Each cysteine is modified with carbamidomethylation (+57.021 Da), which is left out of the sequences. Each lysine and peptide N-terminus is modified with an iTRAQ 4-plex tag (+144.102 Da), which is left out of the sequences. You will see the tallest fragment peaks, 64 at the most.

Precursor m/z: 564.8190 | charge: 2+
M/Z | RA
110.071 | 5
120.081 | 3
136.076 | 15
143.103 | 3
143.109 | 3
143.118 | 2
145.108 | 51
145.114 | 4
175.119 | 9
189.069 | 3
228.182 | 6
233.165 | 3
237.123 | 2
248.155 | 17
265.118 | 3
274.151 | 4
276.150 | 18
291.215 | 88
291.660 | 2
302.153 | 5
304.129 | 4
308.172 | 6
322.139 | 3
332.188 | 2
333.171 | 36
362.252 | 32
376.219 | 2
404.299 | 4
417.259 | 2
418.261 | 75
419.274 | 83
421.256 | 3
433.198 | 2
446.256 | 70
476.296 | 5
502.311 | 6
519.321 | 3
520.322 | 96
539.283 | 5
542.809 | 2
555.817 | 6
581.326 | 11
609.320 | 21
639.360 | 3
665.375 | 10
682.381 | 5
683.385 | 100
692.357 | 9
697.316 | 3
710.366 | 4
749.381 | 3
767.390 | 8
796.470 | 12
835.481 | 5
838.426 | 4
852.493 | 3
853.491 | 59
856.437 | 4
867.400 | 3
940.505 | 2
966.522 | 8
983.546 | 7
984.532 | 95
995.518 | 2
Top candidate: MGIYTGAK (confidence 99%)
Mods: only the fixed ones | Formula: C45[13C]6H85N11[15N]2O13S | Calculated mass: 1127.6253 Da | Precursor error: -1.6 ppm | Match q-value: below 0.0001 | Source protein: ATP-dependent 6-phosphofructokinase, platelet type (Pfkp, Q9WUA3) | Residues: 48-55 | Neutral mass: 1127.623 Da
Annotation:
ion	m/z
immonium Y	136.076
whole tag	145.108
int(YT-28)	237.123
a1	248.155
int(YT)	265.118
b1	276.150
y1	291.215
int(YTG-18)	304.129
int(YTG)	322.139
b2	333.171
y2	362.252
a3	418.261
y3	419.274
b3	446.256
y4-18	502.311
y4	520.322
precursor-18(2+)	555.817
a4	581.326
b4	609.320
y5-18	665.375
y5	683.385
b5-18	692.357
b5	710.366
b6-18	749.381
b6	767.390
y6	796.470
y7-18	835.481
b7	838.426
y7	853.491

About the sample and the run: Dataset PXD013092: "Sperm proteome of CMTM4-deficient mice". The sample comes from Mus musculus. Sample conditions: material: sperm; itraq mix: Cmtm4 knockout and wild type. The peptides come from proteins digested with trypsin. Acquired on Q Exactive.